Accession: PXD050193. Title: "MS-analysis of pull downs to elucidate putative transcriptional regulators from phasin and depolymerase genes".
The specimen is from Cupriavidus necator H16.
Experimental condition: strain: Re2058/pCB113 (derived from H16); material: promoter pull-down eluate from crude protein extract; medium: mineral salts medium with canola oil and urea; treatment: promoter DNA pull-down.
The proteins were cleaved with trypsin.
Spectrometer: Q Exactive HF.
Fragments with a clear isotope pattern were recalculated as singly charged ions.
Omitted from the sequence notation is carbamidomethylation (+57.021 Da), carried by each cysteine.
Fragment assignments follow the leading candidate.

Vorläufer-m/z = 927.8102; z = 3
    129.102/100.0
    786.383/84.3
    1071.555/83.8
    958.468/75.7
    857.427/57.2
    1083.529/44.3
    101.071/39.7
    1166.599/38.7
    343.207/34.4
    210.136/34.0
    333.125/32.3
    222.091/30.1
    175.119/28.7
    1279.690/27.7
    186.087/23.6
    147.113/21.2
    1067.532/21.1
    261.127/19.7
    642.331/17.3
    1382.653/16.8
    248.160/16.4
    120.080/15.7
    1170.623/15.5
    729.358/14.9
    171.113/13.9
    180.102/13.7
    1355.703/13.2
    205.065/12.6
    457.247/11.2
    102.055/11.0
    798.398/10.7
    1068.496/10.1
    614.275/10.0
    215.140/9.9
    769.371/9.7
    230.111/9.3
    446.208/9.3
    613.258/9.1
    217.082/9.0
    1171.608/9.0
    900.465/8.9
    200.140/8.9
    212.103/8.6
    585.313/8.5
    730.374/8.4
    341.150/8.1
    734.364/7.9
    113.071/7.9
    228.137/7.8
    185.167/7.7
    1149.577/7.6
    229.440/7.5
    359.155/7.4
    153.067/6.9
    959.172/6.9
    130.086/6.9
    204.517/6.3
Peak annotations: y1 at 175.119, y3 at 343.207, y4 at 457.247, y5 at 585.313, y6 at 642.331, y7 at 729.358, y8 at 786.383, y9 at 857.427, y10 at 958.468, y11 at 1071.555, y12 at 1170.623, y14 at 1355.703, b10 at 1067.532, b11 at 1166.599, b12 at 1279.690, b2-H2O at 153.067, b11-NH3 at 1149.577, internal GQ at 186.087, internal M[Oxidation]G at 205.065, internal NP at 212.103, internal LT at 215.140, internal SE at 217.082, internal TAG at 230.111, internal IM[Oxidation] at 261.127, internal M[Oxidation]GQ at 333.125, internal IM[Oxidation]GQ at 446.208, immonium Q at 101.071, immonium E at 102.055
Rank 1: [Acetyl]-AGVKPEQVSEVIM[Oxidation]GQVLTAGSGQNPAR
ID confidence: possible, 60%
Other contenders: AGVK[Acetyl]PEQVSEVIM[Oxidation]GQVLTAGSGQNPAR (unlikely, 25%)
The doubt is over which residue is modified.
Source protein: Acetyl-CoA acetyltransferase (phaA, P14611)
Protein positions: 41-67
Taxon: Cupriavidus necator
Measured neutral mass: 2780.409 Da